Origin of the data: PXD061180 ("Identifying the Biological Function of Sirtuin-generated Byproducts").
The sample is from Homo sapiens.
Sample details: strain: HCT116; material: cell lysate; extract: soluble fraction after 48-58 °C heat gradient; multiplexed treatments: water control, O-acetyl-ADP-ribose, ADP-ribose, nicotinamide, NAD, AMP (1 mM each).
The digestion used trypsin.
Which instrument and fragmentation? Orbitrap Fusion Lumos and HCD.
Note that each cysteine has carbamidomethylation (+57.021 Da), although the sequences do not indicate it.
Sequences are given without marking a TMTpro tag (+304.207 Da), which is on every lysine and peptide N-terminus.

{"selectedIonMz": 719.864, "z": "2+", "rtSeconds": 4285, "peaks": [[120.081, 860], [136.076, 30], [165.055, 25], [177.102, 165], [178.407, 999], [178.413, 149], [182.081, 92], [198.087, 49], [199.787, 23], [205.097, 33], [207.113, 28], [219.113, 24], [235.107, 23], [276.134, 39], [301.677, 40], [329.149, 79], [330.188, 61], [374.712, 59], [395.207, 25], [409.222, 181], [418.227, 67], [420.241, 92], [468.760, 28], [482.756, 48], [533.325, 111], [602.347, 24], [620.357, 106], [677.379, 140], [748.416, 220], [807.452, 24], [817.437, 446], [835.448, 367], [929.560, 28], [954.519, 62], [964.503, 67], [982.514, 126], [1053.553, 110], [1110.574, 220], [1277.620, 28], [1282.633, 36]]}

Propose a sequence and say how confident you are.
  DISGASFAGFY - 99%

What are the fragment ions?
imm(F) at 120.081; imm(Y) at 136.076; internal GF-CO at 177.102; y1+ at 182.081; internal GF at 205.097; internal SF-CO at 207.113; internal FA at 219.113; internal SF at 235.107; internal FAG at 276.134; y2+ at 329.149; b1+ at 420.241; b2+ at 533.325; b3-H2O+ at 602.347; b3+ at 620.357; b4+ at 677.379; b5+ at 748.416; a6+ at 807.452; b6-H2O+ at 817.437; b6+ at 835.448; a7+ at 954.519; b7-H2O+ at 964.503; b7+ at 982.514; b8+ at 1053.553; b9+ at 1110.574

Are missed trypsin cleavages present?
None were missed.